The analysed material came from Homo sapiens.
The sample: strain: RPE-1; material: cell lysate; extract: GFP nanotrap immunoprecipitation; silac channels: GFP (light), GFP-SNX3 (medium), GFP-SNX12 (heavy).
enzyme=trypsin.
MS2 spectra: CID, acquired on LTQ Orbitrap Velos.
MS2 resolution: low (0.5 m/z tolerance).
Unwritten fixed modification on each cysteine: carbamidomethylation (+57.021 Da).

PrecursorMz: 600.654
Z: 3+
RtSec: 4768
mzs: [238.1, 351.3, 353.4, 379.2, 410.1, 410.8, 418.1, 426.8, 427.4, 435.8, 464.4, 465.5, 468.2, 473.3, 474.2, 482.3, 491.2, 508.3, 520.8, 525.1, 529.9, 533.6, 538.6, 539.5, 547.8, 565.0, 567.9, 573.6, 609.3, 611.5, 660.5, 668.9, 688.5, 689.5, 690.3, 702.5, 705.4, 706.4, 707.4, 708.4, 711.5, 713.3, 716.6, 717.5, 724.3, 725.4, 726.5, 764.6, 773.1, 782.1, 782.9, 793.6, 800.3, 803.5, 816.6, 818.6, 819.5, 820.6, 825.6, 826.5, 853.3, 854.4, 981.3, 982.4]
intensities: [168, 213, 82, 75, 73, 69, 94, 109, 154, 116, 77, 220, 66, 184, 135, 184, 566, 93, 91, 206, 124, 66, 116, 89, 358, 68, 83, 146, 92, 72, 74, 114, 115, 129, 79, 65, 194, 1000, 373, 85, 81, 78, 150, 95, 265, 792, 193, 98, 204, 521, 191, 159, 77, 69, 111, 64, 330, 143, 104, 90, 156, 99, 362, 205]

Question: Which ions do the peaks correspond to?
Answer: 238.1 y2, 351.3 y3, 464.4 y4, 706.4 y6, 819.5 y7, 711.5 y12(2+), 379.2 b4, 508.3 b5, 609.3 b6, 724.3 b7, 853.3 b8, 427.4 b8(2+), 981.3 b9, 491.2 b9(2+), 547.8 b10(2+), 668.9 b12(2+), 725.4 b13(2+), 782.1 b14(2+), 825.6 b15(2+), 702.5 y12-H2O(2+), 482.3 b9-H2O(2+), 707.4 y6+i, 820.6 y7+i, 854.4 b8+i, 982.4 b9+i

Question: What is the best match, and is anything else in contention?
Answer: {"LGHAETDEQLQNIISK(+4)": "99%"}

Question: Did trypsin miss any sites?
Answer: No, none.

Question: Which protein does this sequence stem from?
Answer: Proteasome adapter and scaffold protein ECM29 (ECPAS, Q5VYK3), residues 23 to 38.

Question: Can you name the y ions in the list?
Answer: y2, y3, y4, y6, y7 and y12.